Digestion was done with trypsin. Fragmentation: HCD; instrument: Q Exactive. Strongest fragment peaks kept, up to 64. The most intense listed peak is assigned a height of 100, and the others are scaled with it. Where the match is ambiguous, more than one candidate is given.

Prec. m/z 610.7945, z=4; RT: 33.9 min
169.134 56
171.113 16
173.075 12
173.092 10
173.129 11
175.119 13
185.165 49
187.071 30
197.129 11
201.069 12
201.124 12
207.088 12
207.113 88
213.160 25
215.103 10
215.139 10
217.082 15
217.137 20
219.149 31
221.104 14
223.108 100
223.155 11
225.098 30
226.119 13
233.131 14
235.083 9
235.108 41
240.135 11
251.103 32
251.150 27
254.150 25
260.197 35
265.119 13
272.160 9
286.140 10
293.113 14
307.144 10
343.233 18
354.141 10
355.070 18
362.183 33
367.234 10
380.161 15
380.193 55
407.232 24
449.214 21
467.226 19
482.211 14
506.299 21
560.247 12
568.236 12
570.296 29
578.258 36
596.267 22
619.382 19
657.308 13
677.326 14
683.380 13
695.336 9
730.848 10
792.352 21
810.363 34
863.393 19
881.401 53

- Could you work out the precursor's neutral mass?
  Taking the proton mass 1.00728 off the m/z and then multiplying by 4 gives 2439.149 Da.

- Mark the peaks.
  380.19: b3; 881.40: b8; 578.26: b5-H2O; 260.20: y2; 810.36: b7; 362.18: b3-H2O; 570.30: y4; 407.23: y3; 596.27: b5; 449.21: b4-H2O; 506.30: y4-CH4SO; 792.35: b7-H2O; 467.23: b4; 863.39: b8-H2O; 619.38: y5-CH4SO; 343.23: y3-CH4SO; 677.33: b6-H2O; 657.31: y10^2; 683.38: y5; 354.14: int. HSE; 730.85: y11^2; 286.14: int. VDA; 215.14: a2; 695.34: b6

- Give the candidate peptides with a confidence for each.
  ELHSEVDAVFSYENHLYM[+15.9949]IK
Confidence in the match: 99%
Other contenders: none close

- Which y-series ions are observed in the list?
  y2, y3, y4, y5, y10 and y11.